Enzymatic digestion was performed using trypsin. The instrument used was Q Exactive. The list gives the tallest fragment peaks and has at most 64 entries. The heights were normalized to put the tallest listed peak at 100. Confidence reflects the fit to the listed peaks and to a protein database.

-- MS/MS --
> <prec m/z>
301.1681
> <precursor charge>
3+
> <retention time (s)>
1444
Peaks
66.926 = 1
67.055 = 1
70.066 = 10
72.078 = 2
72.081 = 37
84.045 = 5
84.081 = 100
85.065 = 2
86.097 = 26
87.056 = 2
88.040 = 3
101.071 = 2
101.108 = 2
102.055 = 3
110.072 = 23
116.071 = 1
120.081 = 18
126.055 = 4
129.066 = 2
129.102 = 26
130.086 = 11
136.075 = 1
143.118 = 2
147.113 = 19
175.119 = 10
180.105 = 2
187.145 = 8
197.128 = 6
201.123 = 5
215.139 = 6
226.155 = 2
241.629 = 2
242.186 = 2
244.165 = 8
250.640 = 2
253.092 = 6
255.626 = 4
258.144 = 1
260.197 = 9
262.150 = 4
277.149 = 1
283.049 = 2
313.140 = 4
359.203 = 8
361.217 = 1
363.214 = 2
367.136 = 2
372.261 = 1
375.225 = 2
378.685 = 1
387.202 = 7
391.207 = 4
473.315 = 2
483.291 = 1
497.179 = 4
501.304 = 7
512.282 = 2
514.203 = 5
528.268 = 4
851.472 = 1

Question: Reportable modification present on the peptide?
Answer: None.

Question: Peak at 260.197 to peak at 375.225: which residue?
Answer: With a residue mass of 115.027, aspartate (D) matches the gap of 115.028.

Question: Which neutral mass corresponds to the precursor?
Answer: First m/z − 1.00728, then × 3: 900.482 Da.

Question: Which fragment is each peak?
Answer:
m/z 84.081: K-NH3 immonium
m/z 86.097: L/I immonium
m/z 87.056: N immonium
m/z 88.040: D immonium
m/z 101.108: a1
m/z 110.072: H immonium
m/z 120.081: F immonium
m/z 129.102: y1-H2O
m/z 130.086: y1-NH3
m/z 147.113: y1
m/z 242.186: y2-H2O
m/z 255.626: b4-NH3(2+)
m/z 260.197: y2
m/z 313.140: b5-NH3(2+)
m/z 367.136: int NHD
m/z 375.225: y3
m/z 378.685: y6-NH3(2+)
m/z 387.202: y6(2+)
m/z 512.282: y4
m/z 514.203: int FNHD

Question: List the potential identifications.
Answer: KFNHDIK
Confidence: 99%

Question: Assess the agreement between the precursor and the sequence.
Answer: Calculated m/z: 301.1679; error: +0.8 ppm.